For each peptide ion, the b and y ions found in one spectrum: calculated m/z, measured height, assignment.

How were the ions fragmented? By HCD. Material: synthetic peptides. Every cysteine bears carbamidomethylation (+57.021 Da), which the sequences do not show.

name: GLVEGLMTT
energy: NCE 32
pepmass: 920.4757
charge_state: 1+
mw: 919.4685
mzs: [456.245,270.181,569.329,171.113,399.224,221.113,352.154,801.417,700.370,120.066]
intensities: [1000,966,914,849,658,557,184,163,140,91]
annotation: ["b5","b3","b6","b2","b4","y2","y3","b8","b7","y1"]

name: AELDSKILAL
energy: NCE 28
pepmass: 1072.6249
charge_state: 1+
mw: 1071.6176
mzs: [757.409,870.493,941.530,644.325,516.230,429.198,644.434,201.087,314.171,557.402,872.545,759.461]
intensities: [1000,713,575,327,203,119,90,83,48,46,32,23]
annotation: ["b7","b8","b9","b6","b5","b4","y6","b2","b3","y5","y8","y7"]

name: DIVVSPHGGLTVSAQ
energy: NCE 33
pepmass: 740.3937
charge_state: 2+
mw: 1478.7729
mzs: [147.076,229.118,328.187,218.114,305.146,869.448,1053.532,1076.573,966.500,975.526,427.255,1152.601,1175.642,1262.674,862.442,732.389,748.399,514.287,805.420,1333.711,1251.669,404.214,505.262,611.340,626.338,631.841,538.790]
intensities: [1000,576,424,360,120,83,80,67,66,66,65,59,55,44,44,43,39,28,26,26,24,21,8,6,3,3,3]
annotation: ["y1","b2","b3","y2","y3","y9","y11","b11","y10","b10","b4","y12","b12","b13","b9","y8","b7","b5","b8","b14","y13","y4","y5","b6","y13^2","b13^2","b11^2"]

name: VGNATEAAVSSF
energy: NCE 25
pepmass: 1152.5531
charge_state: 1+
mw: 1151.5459
mzs: [714.342,813.410,643.305,900.442,882.420,572.267,987.474,342.177,710.336,811.383,581.293,443.225,340.150,271.140,439.219,510.256]
intensities: [1000,837,268,223,198,140,69,63,56,53,50,50,24,23,16,14]
annotation: ["b8","b9","b7","b10","y9","b6","b11","b4","y7","y8","y6","b5","y3","b3","y4","y5"]

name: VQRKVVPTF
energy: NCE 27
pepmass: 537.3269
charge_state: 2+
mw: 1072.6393
mzs: [710.467,364.187,454.787,404.264,611.399,267.134,463.255,166.086,355.737,908.568,487.793,512.330,846.520,384.235,228.134,690.419,423.763,807.520,974.578]
intensities: [1000,730,425,184,118,74,60,47,30,24,23,20,19,16,14,8,6,6,4]
annotation: ["b6","y3","b8^2","b7^2","b5","y2","y4","y1","b6^2","b8","y8^2","b4","y7","b3","b2","y6","y7^2","b7","y8"]

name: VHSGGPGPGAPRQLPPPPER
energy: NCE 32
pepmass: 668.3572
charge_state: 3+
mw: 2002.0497
mzs: [883.968,237.135,840.452,783.431,324.167,811.942,175.119,656.349,692.373,593.838,438.210,706.394,595.320,734.905,268.135,599.807,346.690]
intensities: [1000,376,256,109,63,56,48,42,37,32,28,27,9,8,7,6,5]
annotation: ["y18^2","b2","y17^2","y15^2","b3","y16^2","y1","b14^2","y6","y10^2","b5","y13^2","y5","y14^2","b6^2","b13^2","y6^2"]

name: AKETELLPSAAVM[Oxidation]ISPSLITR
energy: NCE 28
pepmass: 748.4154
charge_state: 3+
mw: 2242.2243
mzs: [773.452,686.420,886.536,785.440,1033.571,729.903,1111.599,679.355,786.445,556.303,672.356,343.713,517.289,1040.562,1132.639,566.823,1210.668,605.838,175.119,520.785,387.229,200.139,276.167,1357.703,329.182,779.413,389.251,559.272]
intensities: [1000,846,572,520,507,430,312,276,232,229,181,152,140,123,114,102,102,98,91,77,71,60,58,54,48,43,43,37]
annotation: ["y7","y6","y8","b7","y9","y14^2","b11","b13^2","y15^2","b11^2","b6","y6^2","y9^2","b10","y10","y10^2","b12","b12^2","y1","b10^2","y7^2","b2","y2","b13","b3","b15^2","y3","b5"]

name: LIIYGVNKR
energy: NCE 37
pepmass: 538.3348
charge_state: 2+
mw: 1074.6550
mzs: [736.410,849.494,573.347,227.175,175.119,368.709,425.251,417.257,962.578,516.325,340.259,287.177,303.214,481.793]
intensities: [1000,921,631,616,194,166,84,62,57,55,44,40,35,19]
annotation: ["y6","y7","y5","b2","y1","y6^2","y7^2","y3","y8","y4","b3","y5^2","y2","y8^2"]

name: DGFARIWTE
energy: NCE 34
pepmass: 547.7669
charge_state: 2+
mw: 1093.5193
mzs: [249.108,148.060,775.410,846.426,547.262,660.346,320.124,947.473,704.373,173.056,922.478,548.271,474.240,435.187,423.716,391.161,461.743,979.500,330.677]
intensities: [1000,888,432,281,240,177,147,146,118,117,71,59,51,40,33,25,14,8,4]
annotation: ["y2","y1","y6","b7","b5","b6","b3","b8","y5","b2","y7","y4","b8^2","y3","b7^2","b4","y7^2","y8","b6^2"]